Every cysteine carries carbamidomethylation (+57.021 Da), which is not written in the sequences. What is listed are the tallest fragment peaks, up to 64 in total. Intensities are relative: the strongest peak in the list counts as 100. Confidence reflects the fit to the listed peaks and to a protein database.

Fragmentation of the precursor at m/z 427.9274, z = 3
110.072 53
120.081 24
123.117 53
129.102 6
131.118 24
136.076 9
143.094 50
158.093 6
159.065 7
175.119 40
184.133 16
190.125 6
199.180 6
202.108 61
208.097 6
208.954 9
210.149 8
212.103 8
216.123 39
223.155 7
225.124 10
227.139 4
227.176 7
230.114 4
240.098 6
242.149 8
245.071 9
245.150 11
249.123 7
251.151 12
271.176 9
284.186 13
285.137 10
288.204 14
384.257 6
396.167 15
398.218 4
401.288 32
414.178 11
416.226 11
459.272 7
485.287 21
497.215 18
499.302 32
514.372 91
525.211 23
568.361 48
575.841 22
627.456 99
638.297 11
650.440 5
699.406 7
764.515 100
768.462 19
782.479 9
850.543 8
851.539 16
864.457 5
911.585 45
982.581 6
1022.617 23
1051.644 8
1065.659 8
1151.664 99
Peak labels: y1 175.119, y2 288.204, y3 401.288, y4 514.372, y5 627.456, y6 764.515, y7 911.585, b2 242.149, y1-NH3 158.093, y2-NH3 271.176, y8-H2O 1022.617, y9-NH3 1151.664, y9-H2O 2+ 575.841, b2-NH3 225.124, b5-NH3 638.297, b7-NH3 864.457, internal LL-CO 199.180, internal HL-CO 223.155, internal LL 227.176, internal HL 251.151, internal FH 285.137, internal EFH-H2O 396.167, internal FHL 398.218, internal EFH 414.178, Imm-H 110.072, Imm-F 120.081
Likeliest peptide: LQEFHLLLLR - 99%
Modified residues: none | Mass error: -0.1 ppm | Explained intensity: 56% | Cleavages seen: 8 of 9 | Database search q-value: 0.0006 | From protein: Uncharacterized protein (Tb11.03.0330, Q387G9) | Order taken from the database: L1-Q2

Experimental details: Organism(s): Trypanosoma brucei. Sample conditions: material: cells; time: bloodstream form. The enzyme used for digestion was trypsin. Instrument: Q Exactive. Processing: isotope clusters collapsed and converted to charge 1; other peaks left as measured.